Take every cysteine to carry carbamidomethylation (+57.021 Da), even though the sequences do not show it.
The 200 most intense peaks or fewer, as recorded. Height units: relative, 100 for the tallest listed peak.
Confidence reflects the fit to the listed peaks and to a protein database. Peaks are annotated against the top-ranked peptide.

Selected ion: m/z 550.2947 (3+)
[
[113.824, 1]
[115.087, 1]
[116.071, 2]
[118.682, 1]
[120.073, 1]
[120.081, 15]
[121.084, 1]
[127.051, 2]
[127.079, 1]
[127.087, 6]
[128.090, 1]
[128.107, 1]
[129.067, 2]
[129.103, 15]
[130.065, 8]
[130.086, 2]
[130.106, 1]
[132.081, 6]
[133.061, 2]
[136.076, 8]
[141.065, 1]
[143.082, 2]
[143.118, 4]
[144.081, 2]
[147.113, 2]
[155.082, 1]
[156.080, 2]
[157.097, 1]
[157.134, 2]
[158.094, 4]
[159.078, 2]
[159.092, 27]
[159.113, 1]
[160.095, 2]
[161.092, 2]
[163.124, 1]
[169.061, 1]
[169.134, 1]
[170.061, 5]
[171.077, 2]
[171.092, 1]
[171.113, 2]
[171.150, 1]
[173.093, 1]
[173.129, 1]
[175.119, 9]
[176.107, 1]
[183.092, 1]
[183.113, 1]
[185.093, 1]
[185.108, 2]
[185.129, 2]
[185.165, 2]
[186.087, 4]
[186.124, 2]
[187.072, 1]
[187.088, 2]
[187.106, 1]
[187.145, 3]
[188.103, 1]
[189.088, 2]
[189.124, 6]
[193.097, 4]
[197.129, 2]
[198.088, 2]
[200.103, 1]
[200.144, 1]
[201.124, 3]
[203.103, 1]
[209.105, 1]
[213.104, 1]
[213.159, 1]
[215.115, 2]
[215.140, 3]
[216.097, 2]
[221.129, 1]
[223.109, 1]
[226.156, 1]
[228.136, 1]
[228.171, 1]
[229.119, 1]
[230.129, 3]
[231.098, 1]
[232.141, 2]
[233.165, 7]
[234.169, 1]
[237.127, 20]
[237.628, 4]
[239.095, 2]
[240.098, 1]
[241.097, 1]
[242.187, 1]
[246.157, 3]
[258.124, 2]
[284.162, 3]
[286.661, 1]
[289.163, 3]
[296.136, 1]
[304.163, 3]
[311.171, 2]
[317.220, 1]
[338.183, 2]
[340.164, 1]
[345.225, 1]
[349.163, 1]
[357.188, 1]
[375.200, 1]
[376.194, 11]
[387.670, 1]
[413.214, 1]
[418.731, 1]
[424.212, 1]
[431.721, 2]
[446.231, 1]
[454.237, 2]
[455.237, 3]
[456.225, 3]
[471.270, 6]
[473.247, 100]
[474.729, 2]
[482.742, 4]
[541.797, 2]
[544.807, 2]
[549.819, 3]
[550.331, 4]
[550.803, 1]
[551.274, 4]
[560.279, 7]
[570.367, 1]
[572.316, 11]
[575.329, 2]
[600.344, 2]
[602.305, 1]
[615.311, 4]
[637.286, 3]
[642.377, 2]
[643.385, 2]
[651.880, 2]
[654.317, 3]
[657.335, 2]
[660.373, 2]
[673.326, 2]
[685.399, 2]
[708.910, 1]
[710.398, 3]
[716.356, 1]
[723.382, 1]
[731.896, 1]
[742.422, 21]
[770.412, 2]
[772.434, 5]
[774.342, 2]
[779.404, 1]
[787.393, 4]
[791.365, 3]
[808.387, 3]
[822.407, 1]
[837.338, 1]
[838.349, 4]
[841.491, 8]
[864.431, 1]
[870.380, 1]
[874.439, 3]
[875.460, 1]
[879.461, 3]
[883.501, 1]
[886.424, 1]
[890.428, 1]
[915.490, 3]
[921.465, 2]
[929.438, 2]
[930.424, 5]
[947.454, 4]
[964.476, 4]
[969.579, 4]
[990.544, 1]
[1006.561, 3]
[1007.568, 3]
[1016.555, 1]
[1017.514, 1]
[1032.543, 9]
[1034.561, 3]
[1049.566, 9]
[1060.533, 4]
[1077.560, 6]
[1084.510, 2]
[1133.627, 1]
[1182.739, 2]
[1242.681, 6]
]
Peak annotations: 129.103 = internal VG-28, 130.106 = internal VG-28+i, 143.118 = internal GL-28, 157.097 = internal VG, 158.094 = y1-17, 159.092 = Imm-W, 160.095 = Imm-W+i, 169.134 = internal VP-28, 171.113 = internal GL, 175.119 = y1, 185.093 = internal PS, 185.165 = internal LV-28, 186.087 = internal AN, 197.129 = internal VP, 213.159 = internal LV, 215.115 = y2-17, 230.129 = a2, 232.141 = y2, 237.127 = y5^2, 237.628 = y5^2+i, 258.124 = b2, 284.162 = internal VPS, 286.661 = y6^2, 289.163 = y3, 376.194 = y4, 455.237 = y5-18, 456.225 = y5-17, 473.247 = y5, 482.742 = b8^2, 572.316 = y6, 575.329 = y11^2, 637.286 = b5, 685.399 = y7, 723.382 = y14-17^2, 731.896 = y14^2, 742.422 = y8, 791.365 = b6-17, 808.387 = b6, 841.491 = y9, 890.428 = b7-17, 947.454 = b8-17, 964.476 = b8, 1049.566 = a9, 1060.533 = b9-17, 1077.560 = b9
Best candidate: WANQHK[Carbamyl]VGLVPSGGR
Probability: 90%
Could also be: -
Mods: carbamylation on K6; Elemental formula: C72H113N25O20; Theoretical neutral mass: 1647.8594 Da; Precursor mass error: +1.8 ppm; Intensity explained: 51%; Cleavages seen: 13 of 14; Observed mass: 1647.862 Da; Order not fixed by the main ion series: N3-Q4

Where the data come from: Source species: Pseudomonas aeruginosa BWHPSA046. Sample conditions: strain: PAO1; material: total cell lysate; extract: streptavidin enrichment of desthiobiotin-clicked proteins. Enzymatic digestion was performed using trypsin. Note that the instrument was Q Exactive Plus. Multiply charged fragments may be listed at their singly charged m/z, since the data were charge-deconvoluted.